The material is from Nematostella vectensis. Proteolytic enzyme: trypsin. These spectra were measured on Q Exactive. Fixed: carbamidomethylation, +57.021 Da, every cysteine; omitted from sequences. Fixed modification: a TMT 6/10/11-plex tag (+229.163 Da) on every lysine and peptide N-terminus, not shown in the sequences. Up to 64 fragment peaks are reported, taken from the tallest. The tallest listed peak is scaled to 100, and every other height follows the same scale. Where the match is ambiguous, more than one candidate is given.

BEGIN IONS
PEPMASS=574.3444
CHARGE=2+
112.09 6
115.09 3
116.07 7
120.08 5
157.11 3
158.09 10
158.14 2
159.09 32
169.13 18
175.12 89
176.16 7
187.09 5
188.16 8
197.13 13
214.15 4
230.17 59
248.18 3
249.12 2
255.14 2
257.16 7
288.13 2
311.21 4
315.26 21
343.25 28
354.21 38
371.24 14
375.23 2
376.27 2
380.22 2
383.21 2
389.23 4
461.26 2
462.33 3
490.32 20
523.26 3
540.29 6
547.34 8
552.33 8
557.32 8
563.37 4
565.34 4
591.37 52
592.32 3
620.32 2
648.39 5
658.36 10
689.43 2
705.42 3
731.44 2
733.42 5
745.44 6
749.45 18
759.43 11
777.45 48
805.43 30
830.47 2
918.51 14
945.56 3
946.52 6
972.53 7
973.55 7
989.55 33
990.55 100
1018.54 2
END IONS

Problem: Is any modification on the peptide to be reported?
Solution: No, none.

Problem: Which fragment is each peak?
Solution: y1 +R 175.12, y3 +PV 371.24, y4 +W 557.32, y5 +T 658.36, y6 +F 805.43, b1 +L 343.25, b2 +F 490.32, b3 +T 591.37, b4 +W 777.45, y1-H2O 157.11, y1-NH3 158.09, y2-NH3 257.16, y3-NH3 354.21, y4-NH3 540.29, b4-H2O 759.43, a1 315.26, a2 462.33, a3 563.37, a4 749.45, precursor-H2O++ 565.34, int PV-CO 169.13, int PV 197.13, int FT 249.12, int TW 288.13, int WPV 383.21, imm(R-NH3) 112.09, imm(F) 120.08, imm(W) 159.09, whole tag 230.17

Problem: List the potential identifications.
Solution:
  LFTWPVR | secure, 99%

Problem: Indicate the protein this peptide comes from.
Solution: Autophagy-related protein 27 (NEMVEDRAFT_v1g246640, A7SPR6), residues 93 to 99.

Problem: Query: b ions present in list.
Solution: b1, b2, b3 and b4.

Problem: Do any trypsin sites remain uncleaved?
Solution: Zero missed sites.

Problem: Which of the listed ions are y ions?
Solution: y1, y3, y4, y5 and y6.